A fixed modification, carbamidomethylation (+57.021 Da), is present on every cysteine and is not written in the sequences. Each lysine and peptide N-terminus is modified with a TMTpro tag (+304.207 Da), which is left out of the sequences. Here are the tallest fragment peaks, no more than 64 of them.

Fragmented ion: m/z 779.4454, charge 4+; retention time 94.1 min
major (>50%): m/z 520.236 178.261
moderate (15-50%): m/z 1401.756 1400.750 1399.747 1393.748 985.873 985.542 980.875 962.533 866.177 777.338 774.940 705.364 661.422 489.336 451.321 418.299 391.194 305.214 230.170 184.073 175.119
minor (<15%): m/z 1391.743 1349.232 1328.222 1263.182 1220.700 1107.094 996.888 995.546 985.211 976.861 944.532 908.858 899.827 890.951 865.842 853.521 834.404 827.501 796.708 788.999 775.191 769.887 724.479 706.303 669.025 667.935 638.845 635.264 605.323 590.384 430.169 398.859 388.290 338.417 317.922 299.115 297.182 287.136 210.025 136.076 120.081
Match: LATALQKLEEAEKAADESER (confidence 99%)
PTMs: only the fixed ones; Molecular formula: C116[13C]21H231N29[15N]6O45; Monoisotopic mass: 3113.7390 Da; Precursor error: +4.3 ppm; Matched intensity: 48%; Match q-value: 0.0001; Order taken from the database: L5-Q6, A11-E12, S18-E19
Ion assignments:
y4: 520.236
y1: 175.119
y10++: 705.364
tag ion: 305.214
b16+++ isotope: 866.177
b1: 418.299
b2: 489.336
b4: 661.422
p-H2O++++: 774.940
b19+++: 980.875
y3: 391.194
y7: 777.338
b7++: 667.935
b9++: 788.999
b16+++: 865.842
y13++: 890.951
b10++: 853.521
b8++: 724.479
y19+++: 899.827
y5: 635.264
y6: 706.303
y12++: 834.404
y11++: 769.887
b15+++: 827.501
y17++: 1263.182
y14++: 1107.094
y19++: 1349.232
p-NH3++++: 775.191
y8++: 605.323
b17+++: 908.858
b3: 590.384
y2-NH3: 287.136

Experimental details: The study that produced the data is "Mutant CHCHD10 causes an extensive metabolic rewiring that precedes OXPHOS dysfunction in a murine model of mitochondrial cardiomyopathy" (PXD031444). The sample was prepared from Mus musculus. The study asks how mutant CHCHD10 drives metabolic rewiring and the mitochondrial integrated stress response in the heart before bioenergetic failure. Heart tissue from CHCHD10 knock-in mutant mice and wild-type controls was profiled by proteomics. Conditions of this sample: material: heart. The protein sample was treated with trypsin for digestion. Acquired on Orbitrap Fusion Lumos with HCD.